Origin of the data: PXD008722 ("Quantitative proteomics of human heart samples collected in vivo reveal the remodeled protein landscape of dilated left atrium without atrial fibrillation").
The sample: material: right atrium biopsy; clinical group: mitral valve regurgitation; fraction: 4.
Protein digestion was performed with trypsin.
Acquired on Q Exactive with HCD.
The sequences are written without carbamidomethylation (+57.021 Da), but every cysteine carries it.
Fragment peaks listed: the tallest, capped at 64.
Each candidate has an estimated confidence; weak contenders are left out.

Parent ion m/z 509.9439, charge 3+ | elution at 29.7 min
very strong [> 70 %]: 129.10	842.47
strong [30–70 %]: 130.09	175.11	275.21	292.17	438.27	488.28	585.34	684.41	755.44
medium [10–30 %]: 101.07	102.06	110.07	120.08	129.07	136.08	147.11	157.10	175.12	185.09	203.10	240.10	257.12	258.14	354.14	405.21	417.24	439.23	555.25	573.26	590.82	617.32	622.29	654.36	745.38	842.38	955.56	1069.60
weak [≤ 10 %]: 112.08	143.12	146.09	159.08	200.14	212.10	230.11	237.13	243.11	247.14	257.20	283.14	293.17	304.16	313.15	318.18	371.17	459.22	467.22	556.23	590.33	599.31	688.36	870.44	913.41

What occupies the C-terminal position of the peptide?
Lysine (K)

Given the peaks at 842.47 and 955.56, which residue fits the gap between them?
The peaks are 113.09 apart, matching leucine or isoleucine (L/I) with residue mass 113.08.

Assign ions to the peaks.
147.11: y1, 275.21: y2, 438.27: y3, 585.34: y4, 293.17: y4^2, 684.41: y5, 755.44: y6, 842.47: y7, 955.56: y8, 1069.60: y9, 203.10: b2, 459.22: b4, 573.26: b5, 129.10: y1-H2O, 130.09: y1-NH3, 257.20: y2-H2O, 590.33: y10-H2O^2, 590.82: y10-NH3^2, 654.36: y11-H2O^2, 185.09: b2-H2O, 313.15: b3-H2O, 555.25: b5-H2O, 556.23: b5-NH3, 175.11: a2, 159.08: int(SA), 212.10: int(TQ-H2O), 230.11: int(TQ), 243.11: int(QN), 247.14: int(VF), 257.12: int(QQ), 258.14: int(SAV), 292.17: int(YK), 318.18: int(AVF), 371.17: int(QQN), 405.21: int(SAVF), 439.23: int(FYK), 101.07: imm Q, 120.08: imm F, 136.08: imm Y

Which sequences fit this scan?
TTQQNISAVFYKK
Reliability: confident, 99%

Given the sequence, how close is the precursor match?
The m/z calculates to 509.9437, so the error is +0.4 ppm.

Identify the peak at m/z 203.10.
m/z 203.10 is due to b2, that is, the first 2 residues (TT), charge 1+.

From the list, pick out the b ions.
b2, b4 and b5.

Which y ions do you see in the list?
y1, y2, y3, y4, y5, y6, y7, y8 and y9.